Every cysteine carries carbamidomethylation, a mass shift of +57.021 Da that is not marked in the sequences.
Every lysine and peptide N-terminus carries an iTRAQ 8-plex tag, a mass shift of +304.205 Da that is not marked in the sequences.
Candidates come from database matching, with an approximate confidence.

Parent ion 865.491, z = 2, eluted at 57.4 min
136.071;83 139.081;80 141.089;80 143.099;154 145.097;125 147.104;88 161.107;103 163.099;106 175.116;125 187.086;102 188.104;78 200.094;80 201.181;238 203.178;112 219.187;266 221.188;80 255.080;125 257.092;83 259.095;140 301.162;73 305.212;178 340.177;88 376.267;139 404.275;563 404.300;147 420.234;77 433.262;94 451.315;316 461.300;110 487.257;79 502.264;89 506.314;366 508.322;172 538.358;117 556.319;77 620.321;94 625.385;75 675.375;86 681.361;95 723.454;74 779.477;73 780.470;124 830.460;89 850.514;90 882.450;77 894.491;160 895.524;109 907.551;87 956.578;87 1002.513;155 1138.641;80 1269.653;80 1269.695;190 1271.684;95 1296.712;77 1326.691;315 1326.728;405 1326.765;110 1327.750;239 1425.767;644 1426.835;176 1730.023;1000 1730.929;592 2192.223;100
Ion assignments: 175.12 [y1], 305.21 [whole tag], 404.28 [b1], 461.30 [b2], 506.31 [y4], 1002.51 [y8], 1269.65 [y11], 1326.69 [y12]
Leading candidate: VGPGISFFDAIFR (prob. 90%)
Modifications: only the fixed ones | Formula: C76[13C]7H124N19[15N]O20 | Calculated monoisotopic mass: 1728.9506 Da | Share of listed intensity explained: 18% | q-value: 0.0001 | Precursor neutral mass: 1728.967 Da | Stretches of unproven order: P3-I5, S6-D9, A10-F12

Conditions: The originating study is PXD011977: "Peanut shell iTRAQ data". The sample comes from Arachis hypogaea. Recorded for this sample: run type: fraction series; material: shell; extract: high-pH reversed-phase peptide fraction; itraq channels: mixed treatment conditions. Protein digestion was performed with trypsin. Instrument used: TripleTOF 5600.